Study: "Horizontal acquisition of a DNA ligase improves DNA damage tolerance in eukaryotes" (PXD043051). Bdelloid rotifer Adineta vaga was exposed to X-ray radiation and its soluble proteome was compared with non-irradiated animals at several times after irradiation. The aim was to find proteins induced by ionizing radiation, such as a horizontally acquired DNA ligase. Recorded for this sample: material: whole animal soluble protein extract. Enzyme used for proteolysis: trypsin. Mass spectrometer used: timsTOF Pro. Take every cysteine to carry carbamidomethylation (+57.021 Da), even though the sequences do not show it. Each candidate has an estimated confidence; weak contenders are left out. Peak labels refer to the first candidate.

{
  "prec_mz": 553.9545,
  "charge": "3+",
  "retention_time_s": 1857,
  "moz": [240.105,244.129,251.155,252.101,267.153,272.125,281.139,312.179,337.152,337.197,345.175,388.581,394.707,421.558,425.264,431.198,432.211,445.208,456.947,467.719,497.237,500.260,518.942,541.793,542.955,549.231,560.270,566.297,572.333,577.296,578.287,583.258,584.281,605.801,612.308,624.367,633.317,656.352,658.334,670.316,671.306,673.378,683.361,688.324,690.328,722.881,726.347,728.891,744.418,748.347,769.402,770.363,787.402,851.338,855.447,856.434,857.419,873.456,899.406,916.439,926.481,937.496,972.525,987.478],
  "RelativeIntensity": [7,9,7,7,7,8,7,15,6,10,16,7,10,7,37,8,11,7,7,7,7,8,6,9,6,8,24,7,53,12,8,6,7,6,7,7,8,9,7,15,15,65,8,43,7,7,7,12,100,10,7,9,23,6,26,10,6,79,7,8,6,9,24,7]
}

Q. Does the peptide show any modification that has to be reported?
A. No, none.

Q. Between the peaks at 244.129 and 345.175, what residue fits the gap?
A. Difference 101.046, in line with threonine (T) (residue mass 101.048).

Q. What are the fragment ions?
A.
- y2, 312.179
- y3, 425.264
- y4, 572.333
- y5, 673.378
- y5^2, 337.197
- y6, 744.418
- y7, 873.456
- y11^2, 658.334
- b2, 244.129
- b3, 345.175
- b4, 432.211
- b5, 560.270
- b7, 787.402
- b8, 916.439
- b9, 987.478
- y5-17, 656.352
- y7-18, 855.447
- y7-17, 856.434
- y9-18^2, 541.793
- b5-17^2, 272.125
- b7-17, 770.363
- b8-17, 899.406

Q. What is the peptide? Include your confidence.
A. DKTSQNIEATFIHR
Assignment confidence: very strong

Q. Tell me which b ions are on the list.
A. b2, b3, b4, b5, b7, b8 and b9.

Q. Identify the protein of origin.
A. G domain-containing protein (EDS130_LOCUS19631, A0A814NJN0, Adineta ricciae), residues 100 to 113; it is shared, with other genes numbering 1.

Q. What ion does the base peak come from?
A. The m/z 744.418 peak is y6, meaning the last 6 residues (ATFIHR), charge 1+.

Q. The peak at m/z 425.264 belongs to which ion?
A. The peak at m/z 425.264 is y3: the last 3 residues (IHR), charge 1+.